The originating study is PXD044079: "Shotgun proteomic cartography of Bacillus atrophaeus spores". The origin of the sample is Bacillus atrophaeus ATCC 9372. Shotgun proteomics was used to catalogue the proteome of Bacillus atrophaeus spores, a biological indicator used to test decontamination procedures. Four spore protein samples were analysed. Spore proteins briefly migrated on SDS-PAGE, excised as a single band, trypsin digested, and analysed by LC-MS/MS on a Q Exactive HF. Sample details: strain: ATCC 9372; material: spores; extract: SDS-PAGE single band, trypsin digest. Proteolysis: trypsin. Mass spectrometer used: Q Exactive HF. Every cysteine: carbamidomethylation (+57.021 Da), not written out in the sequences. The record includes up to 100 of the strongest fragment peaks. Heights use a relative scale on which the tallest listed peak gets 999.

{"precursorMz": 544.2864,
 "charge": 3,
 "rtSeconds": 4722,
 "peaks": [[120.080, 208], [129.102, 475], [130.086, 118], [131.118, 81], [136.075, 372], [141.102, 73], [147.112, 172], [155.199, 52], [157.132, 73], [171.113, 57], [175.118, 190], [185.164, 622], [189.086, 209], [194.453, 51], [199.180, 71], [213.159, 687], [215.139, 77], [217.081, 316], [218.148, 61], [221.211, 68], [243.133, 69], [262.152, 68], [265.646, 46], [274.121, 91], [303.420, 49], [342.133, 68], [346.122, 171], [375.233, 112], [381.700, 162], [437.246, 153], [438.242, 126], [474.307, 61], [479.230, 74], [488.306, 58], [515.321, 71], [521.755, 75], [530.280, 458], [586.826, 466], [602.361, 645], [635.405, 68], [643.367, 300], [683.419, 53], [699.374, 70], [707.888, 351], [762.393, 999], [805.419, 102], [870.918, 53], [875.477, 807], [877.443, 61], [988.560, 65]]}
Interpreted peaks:
175.118,y_1+
437.246,y_8++
530.280,y_10++
586.826,y_11++
643.367,y_12++
707.888,y_13++
217.081,b_2+
346.122,b_3+
699.374,y_13-NH3++
189.086,a_2+
Ranking: {"SEELIGEIVSERGGR": "good"}
Mass error: +3.2 ppm | Protein: Ion channel associated enzyme (BATR1942_20010, A0ABM5M4F4) | Protein positions: 64-78 | Species: Bacillus atrophaeus | Measured neutral mass: 1629.837 Da | Order not shown by the fragments: S1-E2, G6-E7, I8-G14